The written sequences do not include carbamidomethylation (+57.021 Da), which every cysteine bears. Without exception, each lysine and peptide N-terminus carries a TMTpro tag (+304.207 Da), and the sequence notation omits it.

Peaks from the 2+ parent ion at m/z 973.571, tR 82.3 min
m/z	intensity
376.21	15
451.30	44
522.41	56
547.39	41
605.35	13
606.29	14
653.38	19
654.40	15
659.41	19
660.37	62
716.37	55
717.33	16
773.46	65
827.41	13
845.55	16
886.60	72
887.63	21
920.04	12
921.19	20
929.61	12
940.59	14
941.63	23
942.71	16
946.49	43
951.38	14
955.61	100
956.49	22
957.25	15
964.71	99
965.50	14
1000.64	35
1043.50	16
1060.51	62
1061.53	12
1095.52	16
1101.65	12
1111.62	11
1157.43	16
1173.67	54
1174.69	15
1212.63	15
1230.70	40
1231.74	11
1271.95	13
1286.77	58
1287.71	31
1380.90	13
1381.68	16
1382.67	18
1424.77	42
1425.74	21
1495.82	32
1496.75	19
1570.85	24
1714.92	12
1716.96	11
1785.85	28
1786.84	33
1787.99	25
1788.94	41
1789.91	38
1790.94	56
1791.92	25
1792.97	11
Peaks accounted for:
964.71	p-H2O^2
886.60	b6
773.46	b5
1060.51	y7
660.37	b4
1286.77	y9
522.41	y2
716.37	y4
1173.67	y8
451.30	y1
946.49	y6
1424.77	b11
547.39	b3
1230.70	b9
1000.64	b7
1495.82	b12
1570.85	y12
887.63	b6 M+1
1425.74	b11 M+1
1496.75	b12 M+1
659.41	y3
717.33	y4 M+1
1043.50	y7-NH3
845.55	y5
1174.69	y8 M+1
1212.63	b9-H2O
376.21	b1
827.41	y5-H2O
1061.53	y7 M+1
1101.65	b8
1231.74	b9 M+1
Top candidate: AGNILLNTEGHAK (firm, 99%)
PTMs: only the fixed ones
Formula: C73[13C]14H146N20[15N]4O25
Share of listed intensity explained: 60%
Backbone bonds with an ion: 11 of 12
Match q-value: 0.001

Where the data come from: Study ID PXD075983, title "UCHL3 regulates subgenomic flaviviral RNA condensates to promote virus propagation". Derived from Homo sapiens. Sample conditions: strain: HEK293; material: streptavidin pulldown of cell lysate; extract: biotinylated proteins (BASU proximity labelling, streptavidin enrichment); mixed conditions: ZIKV sfRNA-BoxB or control RNA motif, Zika virus or mock infection. Digestion: trypsin. Run on Q Exactive HF, fragmented with CID. Expect fragment mass errors of up to 0.5 m/z.